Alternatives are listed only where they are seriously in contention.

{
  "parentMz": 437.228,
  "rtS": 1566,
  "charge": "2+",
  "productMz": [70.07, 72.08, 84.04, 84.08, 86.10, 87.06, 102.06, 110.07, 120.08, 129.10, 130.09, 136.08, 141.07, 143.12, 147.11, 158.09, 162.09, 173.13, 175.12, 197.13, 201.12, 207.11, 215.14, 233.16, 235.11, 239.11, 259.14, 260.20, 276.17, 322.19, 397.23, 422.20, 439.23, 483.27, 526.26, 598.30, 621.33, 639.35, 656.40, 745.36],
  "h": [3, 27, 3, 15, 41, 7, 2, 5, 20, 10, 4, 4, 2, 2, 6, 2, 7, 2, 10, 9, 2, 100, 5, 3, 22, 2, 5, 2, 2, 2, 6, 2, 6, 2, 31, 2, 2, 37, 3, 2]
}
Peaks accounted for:
- 175.12: y1 +R
- 276.17: y2 +T
- 439.23: y3 +Y
- 526.26: y4 +S
- 639.35: y5 +L
- 235.11: b2 +SF
- 158.09: y1-NH3
- 259.14: y2-NH3
- 422.20: y3-NH3
- 621.33: y5-H2O
- 207.11: a2
- 173.13: LS-CO internal
- 201.12: LS internal
- 86.10: imm. L/I
- 120.08: imm. F
- 136.08: imm. Y
Interpretation: SFLSYTR, very strong, 99%
Mods: none; Calculated mass: 872.4392 Da; Matched intensity: 69%; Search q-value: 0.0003; Neutral mass: 872.441 Da; Order not shown by the fragments: S1-F2

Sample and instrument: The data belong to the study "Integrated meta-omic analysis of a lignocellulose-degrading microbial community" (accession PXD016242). Proteolytic enzyme: trypsin. How were the spectra acquired? On Q Exactive, using HCD.